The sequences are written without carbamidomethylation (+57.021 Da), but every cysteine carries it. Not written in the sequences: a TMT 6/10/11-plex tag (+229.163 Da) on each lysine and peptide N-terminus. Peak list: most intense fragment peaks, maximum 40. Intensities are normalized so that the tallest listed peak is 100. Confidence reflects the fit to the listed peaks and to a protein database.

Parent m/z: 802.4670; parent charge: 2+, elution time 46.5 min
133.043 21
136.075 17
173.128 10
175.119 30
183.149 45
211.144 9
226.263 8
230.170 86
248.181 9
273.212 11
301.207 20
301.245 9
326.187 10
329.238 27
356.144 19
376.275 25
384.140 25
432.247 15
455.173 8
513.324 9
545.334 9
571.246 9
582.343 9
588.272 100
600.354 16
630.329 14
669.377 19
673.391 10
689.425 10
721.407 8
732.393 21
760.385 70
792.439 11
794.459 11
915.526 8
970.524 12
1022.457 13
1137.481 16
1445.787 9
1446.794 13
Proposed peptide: AMLQEIANQK
Probability: 90%
Close rivals: none in contention
Molecular formula: C64[13C]8H124N16[15N]2O20S; Calculated mass: 1602.9169 Da; Precursor mass error: +1.6 ppm; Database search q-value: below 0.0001; Organism: Homo sapiens
Fragment assignments:
230.170 tag ion
273.212 a1
301.207 b1
376.275 y1
432.247 b2
545.334 b3
673.391 b4
689.425 y4
915.526 b6

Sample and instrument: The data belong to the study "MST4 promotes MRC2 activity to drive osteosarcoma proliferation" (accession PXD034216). Sample organism: Homo sapiens. The sample: strain: SaOS-2; material: osteosarcoma cells; tmt mix: MST4 overexpression and empty vector control, three replicates each. Digestion: trypsin. The spectra come from Orbitrap Fusion, and fragmentation was by HCD.